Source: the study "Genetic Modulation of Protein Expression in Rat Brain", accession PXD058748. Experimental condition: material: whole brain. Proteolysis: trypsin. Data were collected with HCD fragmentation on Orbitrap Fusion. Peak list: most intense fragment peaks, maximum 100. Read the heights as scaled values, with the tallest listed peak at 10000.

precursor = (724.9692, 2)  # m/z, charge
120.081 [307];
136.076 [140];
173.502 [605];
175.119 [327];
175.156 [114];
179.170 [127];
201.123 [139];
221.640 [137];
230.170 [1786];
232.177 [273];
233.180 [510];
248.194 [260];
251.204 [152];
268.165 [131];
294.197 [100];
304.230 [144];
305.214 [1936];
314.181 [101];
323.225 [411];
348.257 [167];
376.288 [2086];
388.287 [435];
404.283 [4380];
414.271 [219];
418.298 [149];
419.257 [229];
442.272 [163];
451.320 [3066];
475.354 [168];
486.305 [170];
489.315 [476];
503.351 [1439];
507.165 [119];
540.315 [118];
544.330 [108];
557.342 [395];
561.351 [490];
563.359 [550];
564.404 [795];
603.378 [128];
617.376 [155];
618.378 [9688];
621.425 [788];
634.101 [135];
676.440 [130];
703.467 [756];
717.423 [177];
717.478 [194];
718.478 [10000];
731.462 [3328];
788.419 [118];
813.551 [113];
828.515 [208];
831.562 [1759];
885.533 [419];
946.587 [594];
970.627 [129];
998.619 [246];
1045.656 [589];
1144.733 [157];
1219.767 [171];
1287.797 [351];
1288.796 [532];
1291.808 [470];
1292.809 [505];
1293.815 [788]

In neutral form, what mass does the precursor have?
In daltons, 1447.924, from (m/z − 1.00728) × 2.

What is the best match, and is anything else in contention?
1. [TMTpro]-VVDIPGLK[TMTpro] [99%]

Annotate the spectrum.
| m/z | ion |
|---|---|
| 268.165 | internal IPG |
| 305.214 | whole tag |
| 376.288 | a1 |
| 404.283 | b1 |
| 451.320 | y1 |
| 475.354 | a2 |
| 503.351 | b2 |
| 564.404 | y2 |
| 618.378 | b3 |
| 621.425 | y3 |
| 703.467 | a4 |
| 718.478 | y4 |
| 731.462 | b4 |
| 828.515 | b5 |
| 831.562 | y5 |
| 885.533 | b6 |
| 946.587 | y6 |
| 970.627 | a7 |
| 998.619 | b7 |
| 1045.656 | y7 |

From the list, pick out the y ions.
y1, y2, y3, y4, y5, y6 and y7.

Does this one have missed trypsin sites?
No site was missed.

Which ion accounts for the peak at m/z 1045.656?
m/z 1045.656 = y7; the last 7 residues (VDIPGLK), charge 1+.

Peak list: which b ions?
b1, b2, b3, b4, b5, b6 and b7.